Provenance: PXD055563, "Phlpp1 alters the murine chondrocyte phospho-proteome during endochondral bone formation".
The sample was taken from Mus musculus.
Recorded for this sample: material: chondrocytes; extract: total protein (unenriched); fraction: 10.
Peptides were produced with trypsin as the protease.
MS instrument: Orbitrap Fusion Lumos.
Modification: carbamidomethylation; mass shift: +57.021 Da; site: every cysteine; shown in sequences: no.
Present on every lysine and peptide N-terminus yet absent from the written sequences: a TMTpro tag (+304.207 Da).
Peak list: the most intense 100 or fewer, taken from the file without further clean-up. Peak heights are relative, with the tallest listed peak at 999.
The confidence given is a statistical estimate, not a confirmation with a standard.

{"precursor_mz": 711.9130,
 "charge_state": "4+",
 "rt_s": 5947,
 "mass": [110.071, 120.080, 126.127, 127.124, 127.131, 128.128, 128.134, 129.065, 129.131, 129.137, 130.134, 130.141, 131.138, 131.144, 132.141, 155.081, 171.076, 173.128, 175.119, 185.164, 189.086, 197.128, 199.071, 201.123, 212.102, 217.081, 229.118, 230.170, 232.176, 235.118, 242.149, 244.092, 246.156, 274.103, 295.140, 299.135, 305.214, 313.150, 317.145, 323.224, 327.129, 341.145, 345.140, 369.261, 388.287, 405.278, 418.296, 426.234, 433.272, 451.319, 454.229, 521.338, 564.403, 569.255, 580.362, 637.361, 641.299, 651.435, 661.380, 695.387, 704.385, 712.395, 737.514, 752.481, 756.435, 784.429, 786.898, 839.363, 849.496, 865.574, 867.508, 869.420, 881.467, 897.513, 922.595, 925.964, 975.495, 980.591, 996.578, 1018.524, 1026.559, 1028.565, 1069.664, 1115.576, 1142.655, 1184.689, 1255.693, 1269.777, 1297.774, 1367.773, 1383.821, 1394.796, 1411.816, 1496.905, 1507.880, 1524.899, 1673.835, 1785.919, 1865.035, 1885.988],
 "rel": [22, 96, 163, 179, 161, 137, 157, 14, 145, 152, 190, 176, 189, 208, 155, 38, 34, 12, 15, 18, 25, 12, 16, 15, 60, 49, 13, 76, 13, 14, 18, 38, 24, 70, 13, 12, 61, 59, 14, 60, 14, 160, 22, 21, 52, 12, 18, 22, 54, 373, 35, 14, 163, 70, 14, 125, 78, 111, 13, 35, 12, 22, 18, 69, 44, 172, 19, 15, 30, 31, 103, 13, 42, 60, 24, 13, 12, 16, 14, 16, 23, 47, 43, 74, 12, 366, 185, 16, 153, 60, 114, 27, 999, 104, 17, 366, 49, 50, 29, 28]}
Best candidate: KQGFDLNIPGGEIDTSLK
Confidence: firm
Next best: none
Modifications: only the fixed ones
Molecular formula: C109[13C]21H213N25[15N]6O38
Calculated mass: 2843.6214 Da
Error: +0.5 ppm
Intensity explained: 76%
Cleavages seen: 14 of 17
Precursor neutral mass: 2843.623 Da
Stretches of unproven order: P9-E12
Explained peaks: b7 at 1411.816, y1 at 451.319, b8 at 1524.899, b5 at 1184.689, reporter at 131.144, reporter at 130.134, reporter at 131.138, reporter at 127.124, reporter at 130.141, reporter at 126.127, y2 at 564.403, reporter at 127.131, internal PGGE at 341.145, reporter at 128.134, reporter at 132.141, b6 at 1297.774, reporter at 129.137, reporter at 129.131, reporter at 128.128, a7 at 1383.821, y3 at 651.435, a8 at 1496.905, y5 at 867.508, imm F at 120.080, internal PGGEID at 569.255, y4 at 752.481, cleaved tag at 305.214, internal PGG at 212.102, internal DT at 217.081, b4 at 1069.664, internal GGE at 244.092, internal PG at 155.081, internal PGGEI at 454.229, internal TS-H2O at 171.076, b2 at 865.574, y5-H2O at 849.496, b12 at 1865.035, b7-NH3 at 1394.796, internal TS at 189.086, b3 at 922.595, b1++ at 369.261, b1 at 737.514, b8-NH3 at 1507.880, a6 at 1269.777, y6 at 980.591, internal DT-H2O at 199.071, internal SL at 201.123, internal DL at 229.118, internal SL-CO at 173.128